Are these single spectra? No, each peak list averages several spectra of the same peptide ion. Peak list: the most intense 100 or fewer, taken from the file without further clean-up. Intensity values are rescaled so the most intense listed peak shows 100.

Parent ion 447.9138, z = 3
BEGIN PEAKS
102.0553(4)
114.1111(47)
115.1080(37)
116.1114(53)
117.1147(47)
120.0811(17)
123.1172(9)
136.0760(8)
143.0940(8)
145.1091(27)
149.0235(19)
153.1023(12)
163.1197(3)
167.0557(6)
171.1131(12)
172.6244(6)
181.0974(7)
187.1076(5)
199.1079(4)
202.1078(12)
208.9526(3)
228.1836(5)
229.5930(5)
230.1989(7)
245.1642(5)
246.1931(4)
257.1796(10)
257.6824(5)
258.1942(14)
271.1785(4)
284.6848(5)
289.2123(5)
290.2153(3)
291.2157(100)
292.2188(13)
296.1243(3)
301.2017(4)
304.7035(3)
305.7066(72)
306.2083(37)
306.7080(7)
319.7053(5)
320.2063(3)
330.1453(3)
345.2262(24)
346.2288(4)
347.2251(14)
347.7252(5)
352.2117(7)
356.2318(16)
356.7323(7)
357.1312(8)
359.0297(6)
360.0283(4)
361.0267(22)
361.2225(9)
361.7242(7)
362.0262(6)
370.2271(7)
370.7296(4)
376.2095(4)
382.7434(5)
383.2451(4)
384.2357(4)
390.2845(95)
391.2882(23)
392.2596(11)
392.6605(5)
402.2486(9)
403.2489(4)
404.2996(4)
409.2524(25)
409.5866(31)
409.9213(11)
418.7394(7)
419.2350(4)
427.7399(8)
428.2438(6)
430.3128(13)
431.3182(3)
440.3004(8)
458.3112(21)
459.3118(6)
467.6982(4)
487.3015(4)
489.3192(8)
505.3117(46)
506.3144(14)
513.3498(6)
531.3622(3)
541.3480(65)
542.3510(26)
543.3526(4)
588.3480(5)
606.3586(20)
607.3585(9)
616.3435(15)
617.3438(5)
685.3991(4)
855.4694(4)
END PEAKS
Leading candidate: (+144.10)-LSLT(+79.97)PTDVK(+144.10) (firm)
PTMs: an iTRAQ 4-plex tag on the N-terminus, phosphorylation on T4 and an iTRAQ 4-plex tag on K9; Calculated monoisotopic mass: 1340.7196 Da; Share of listed intensity explained: 56%; Bonds covered: 8 of 8; Order not shown by the fragments: none
Peak identities: reporter ion = 114.11, reporter ion = 115.11, reporter ion = 116.11, reporter ion = 117.11, tag ion = 145.11, internal PT-28 = 171.11, internal PT-18 = 181.10, internal PT = 199.11, a1 = 230.20, b1 = 258.19, y1 = 291.22, y1 13C = 292.22, b2 = 345.23, b2 13C = 346.23, y5^2+ = 352.21, y2 = 390.28, y2 13C = 391.29, a3 = 430.31, a3 13C = 431.32, b3-18 = 440.30, b3 = 458.31, b3 13C = 459.31, y3-18 = 487.30, y3 = 505.31, y3 13C = 506.31, b4-98 = 541.35, b4-98 13C = 542.35, b4-98 13C2 = 543.35, y4-18 = 588.35, y4 = 606.36, y4 13C = 607.36, y5-18 = 685.40

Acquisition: Sample: Mus musculus. Fragmentation technique: HCD.